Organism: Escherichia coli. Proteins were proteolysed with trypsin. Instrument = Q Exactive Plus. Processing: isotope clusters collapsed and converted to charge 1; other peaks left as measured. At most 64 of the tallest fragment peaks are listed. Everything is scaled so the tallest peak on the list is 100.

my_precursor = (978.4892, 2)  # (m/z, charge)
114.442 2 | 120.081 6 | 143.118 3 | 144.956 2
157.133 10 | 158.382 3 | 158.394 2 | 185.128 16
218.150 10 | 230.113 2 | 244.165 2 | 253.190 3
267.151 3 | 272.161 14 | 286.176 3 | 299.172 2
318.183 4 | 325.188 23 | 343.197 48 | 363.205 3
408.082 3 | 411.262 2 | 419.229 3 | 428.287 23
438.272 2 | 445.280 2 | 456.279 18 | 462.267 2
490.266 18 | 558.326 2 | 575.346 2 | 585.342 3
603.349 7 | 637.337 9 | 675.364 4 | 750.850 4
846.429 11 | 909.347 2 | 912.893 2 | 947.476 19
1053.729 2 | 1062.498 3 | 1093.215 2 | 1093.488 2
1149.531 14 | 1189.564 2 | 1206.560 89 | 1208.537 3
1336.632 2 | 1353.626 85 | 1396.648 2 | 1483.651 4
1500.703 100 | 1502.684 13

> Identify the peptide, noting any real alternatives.
AITGIFFGSDTGNTENIAK
ID confidence: 99%

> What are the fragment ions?
m/z 120.081: imm(F)
m/z 157.133: a(2)
m/z 185.128: b(2)
m/z 218.150: y(2)
m/z 272.161: ITG internal
m/z 286.176: b(3)
m/z 299.172: NIA internal
m/z 318.183: GIF internal
m/z 325.188: b(4)-H2O
m/z 343.197: b(4)
m/z 419.229: TGIF internal
m/z 428.287: a(5)
m/z 438.272: b(5)-H2O
m/z 445.280: y(4)
m/z 456.279: b(5)
m/z 585.342: b(6)-H2O
m/z 603.349: b(6)
m/z 675.364: y(6)
m/z 750.850: y(14) 2+
m/z 846.429: y(8)
m/z 947.476: y(9)
m/z 1062.498: y(10)
m/z 1149.531: y(11)
m/z 1206.560: y(12)
m/z 1353.626: y(13)
m/z 1483.651: y(14)-NH3
m/z 1500.703: y(14)

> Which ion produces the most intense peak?
The annotation at m/z 1500.703 is y(14), which stands for the last 14 residues (FFGSDTGNTENIAK), charge 1+.

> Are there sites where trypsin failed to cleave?
Zero missed sites.

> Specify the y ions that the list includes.
y2, y4, y6, y8, y9, y10, y11, y12, y13 and y14.

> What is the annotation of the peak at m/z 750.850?
At m/z 750.850 the ion is y(14) 2+, which denotes the last 14 residues (FFGSDTGNTENIAK), charge 2+.